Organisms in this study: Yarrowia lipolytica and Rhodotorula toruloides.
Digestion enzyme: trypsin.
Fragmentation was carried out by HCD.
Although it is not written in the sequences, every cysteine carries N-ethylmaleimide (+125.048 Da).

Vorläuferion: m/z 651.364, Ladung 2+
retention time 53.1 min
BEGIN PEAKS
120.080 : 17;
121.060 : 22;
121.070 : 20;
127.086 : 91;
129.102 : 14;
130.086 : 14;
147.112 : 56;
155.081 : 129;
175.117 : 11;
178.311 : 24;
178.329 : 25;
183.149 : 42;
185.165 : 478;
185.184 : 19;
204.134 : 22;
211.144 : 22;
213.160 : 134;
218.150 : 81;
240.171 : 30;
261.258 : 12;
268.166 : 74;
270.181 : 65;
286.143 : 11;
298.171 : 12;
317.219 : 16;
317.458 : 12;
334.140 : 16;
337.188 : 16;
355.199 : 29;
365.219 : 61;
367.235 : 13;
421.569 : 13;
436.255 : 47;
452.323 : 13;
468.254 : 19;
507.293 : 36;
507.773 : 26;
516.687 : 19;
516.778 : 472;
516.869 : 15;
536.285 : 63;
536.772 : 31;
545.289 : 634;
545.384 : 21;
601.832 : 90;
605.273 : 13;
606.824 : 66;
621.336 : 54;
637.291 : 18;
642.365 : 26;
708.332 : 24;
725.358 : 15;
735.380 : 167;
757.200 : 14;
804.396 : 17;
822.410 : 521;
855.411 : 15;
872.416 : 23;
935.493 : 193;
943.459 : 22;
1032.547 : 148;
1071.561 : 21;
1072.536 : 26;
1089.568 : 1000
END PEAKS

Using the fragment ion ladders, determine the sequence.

A neutral mass of 1300.713 Da follows from the precursor at m/z 651.364 with charge 2+.

y series, read from the C-terminus, starting from water plus a proton (19.018):
y1 147.112: +128.094 = K
y2 218.150: +71.038 = A
y3 365.219: +147.069 = F
y4 436.255: +71.036 = A
y5 507.293: +71.038 = A
y6 621.336: +114.043 = N
y7 735.380: +114.044 = N
y8 822.410: +87.030 = S
y9 935.493: +113.083 = L/I
y10 1032.547: +97.054 = P
y11 1089.568: +57.021 = G
From the final y ion to the full peptide (MH+): 212.15 = a gap that could be L/I + V

Reading from the N-terminal end, the b series starts at a proton (1.007):
b2 213.160: +212.153 = a gap that could be L/I + V
b3 270.181: +57.021 = G
b4 367.235: +97.054 = P

The steps fix <212.153>GPLSNNAAFAK, where a mass stands for residues that they leave open. Leu and Ile weigh the same, so both are written L.

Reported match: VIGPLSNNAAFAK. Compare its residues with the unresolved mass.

The gap of 212.153 is VI, calculated 212.152.
Total: 1300.714 Da calculated, 1300.713 Da from the precursor.

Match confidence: confident
Peaks accounted for: 120.08 (F immonium), 127.09 (int(GP-CO)), 129.10 (y(1)-H2O), 130.09 (y(1)-NH3), 147.11 (y(1)), 155.08 (int(GP)), 183.15 (int(PL-CO)), 185.17 (a(2)), 211.14 (int(PL)), 213.16 (b(2)), 218.15 (y(2)), 268.17 (int(IGP)), 270.18 (b(3)), 355.20 (int(GPLS)), 365.22 (y(3)), 367.24 (b(4)), 436.26 (y(4)), 468.25 (y(9)^2), 507.29 (y(5)), 507.77 (y(10)-H2O^2), 516.78 (y(10)^2), 536.29 (y(11)-H2O^2), 536.77 (y(11)-NH3^2), 545.29 (y(11)^2), 601.83 (y(12)^2), 621.34 (y(6)), 642.37 (prec-H2O^2), 735.38 (y(7)), 804.40 (y(8)-H2O), 822.41 (y(8)), 935.49 (y(9)), 1032.55 (y(10)), 1071.56 (y(11)-H2O), 1072.54 (y(11)-NH3), 1089.57 (y(11))